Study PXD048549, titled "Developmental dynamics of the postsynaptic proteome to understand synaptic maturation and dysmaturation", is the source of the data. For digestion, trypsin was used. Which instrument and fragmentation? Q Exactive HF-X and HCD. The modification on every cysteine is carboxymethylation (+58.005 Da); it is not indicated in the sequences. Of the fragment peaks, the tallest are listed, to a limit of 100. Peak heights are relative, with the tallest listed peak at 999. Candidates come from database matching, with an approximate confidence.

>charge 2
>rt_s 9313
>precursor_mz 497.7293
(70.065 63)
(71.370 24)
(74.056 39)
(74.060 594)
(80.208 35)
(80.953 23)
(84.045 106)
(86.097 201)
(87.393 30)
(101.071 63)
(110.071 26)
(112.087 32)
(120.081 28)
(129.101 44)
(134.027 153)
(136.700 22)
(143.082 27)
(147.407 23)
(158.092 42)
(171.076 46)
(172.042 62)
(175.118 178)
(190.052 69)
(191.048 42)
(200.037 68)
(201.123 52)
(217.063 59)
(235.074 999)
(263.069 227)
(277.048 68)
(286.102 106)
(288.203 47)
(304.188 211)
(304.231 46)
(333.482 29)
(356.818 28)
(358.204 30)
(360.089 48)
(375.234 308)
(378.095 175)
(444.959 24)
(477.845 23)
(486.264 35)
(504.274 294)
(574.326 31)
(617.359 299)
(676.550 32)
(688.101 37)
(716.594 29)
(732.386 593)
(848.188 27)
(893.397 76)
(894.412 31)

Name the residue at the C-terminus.
Arginine, R.

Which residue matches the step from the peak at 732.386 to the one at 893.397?
Gap 161.011: cysteine (C) with carboxymethylation, residue mass 161.015.

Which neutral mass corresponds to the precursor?
Using (m/z − 1.00728) × 2, the mass is 993.444 Da.

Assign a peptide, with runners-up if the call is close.
1. TCDLESLR [firm]

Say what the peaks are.
ion	m/z
a1	74.060
immonium E-H2O	84.045
immonium L/I	86.097
immonium R-NH3	112.087
y1-NH3	158.092
y1	175.118
int(SL)	201.123
a2	235.074
b2	263.069
int(CD)	277.048
y2	288.203
y3-NH3	358.204
y3	375.234
b3	378.095
y4-H2O	486.264
y4	504.274
y5	617.359
y6	732.386
y7	893.397

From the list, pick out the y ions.
y1, y2, y3, y4, y5, y6 and y7.

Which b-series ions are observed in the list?
b2 and b3.